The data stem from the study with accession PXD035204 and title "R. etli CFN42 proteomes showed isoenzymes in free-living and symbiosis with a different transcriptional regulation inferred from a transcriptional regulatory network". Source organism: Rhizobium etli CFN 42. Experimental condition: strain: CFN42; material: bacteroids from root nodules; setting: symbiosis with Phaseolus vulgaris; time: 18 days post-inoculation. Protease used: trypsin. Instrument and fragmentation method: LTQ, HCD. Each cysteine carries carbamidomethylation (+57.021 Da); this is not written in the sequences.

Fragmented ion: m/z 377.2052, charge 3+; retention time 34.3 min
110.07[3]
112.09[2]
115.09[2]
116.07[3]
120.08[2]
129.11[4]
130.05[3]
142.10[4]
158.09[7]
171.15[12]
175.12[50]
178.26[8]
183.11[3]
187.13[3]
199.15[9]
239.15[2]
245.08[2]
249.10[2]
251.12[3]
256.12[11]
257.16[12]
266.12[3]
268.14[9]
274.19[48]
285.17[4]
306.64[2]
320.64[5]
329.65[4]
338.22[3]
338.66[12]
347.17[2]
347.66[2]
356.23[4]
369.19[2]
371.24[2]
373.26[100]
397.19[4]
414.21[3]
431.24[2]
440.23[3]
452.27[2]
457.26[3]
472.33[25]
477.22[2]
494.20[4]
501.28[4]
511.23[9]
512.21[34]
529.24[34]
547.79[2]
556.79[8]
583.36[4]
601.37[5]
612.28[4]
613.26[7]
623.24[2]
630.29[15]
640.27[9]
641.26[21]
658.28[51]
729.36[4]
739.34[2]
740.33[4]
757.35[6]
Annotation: 112.09 imm R-NH3 | 158.09 y1-NH3 | 171.15 internal VV-CO | 175.12 y1 | 187.13 y3++ | 199.15 internal VV | 245.08 internal ED | 256.12 b4-H2O++ | 257.16 y2-NH3 | 268.14 b2-NH3 | 274.19 y2 | 285.17 b2 | 320.64 b5-H2O++ | 356.23 y3-NH3 | 373.26 y3 | 397.19 b3-NH3 | 414.21 b3 | 472.33 y4 | 501.28 y8++ | 511.23 b4-H2O | 512.21 b4-NH3 | 529.24 b4 | 583.36 y5-H2O | 601.37 y5 | 630.29 a5 | 640.27 b5-H2O | 641.26 b5-NH3 | 658.28 b5 | 729.36 a6 | 739.34 b6-H2O | 740.33 b6-NH3 | 757.35 b6
Possible identities: {"QREDEVVVR": 0.99}
Chemical formula: C46H80N16O17 | Error: +4.4 ppm | Share of listed intensity explained: 83% | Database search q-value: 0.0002 | Source protein: Hypothetical conserved protein (RHE_PE00362, Q2K101) | Species: Rhizobium etli | Residues whose order the peaks leave open: none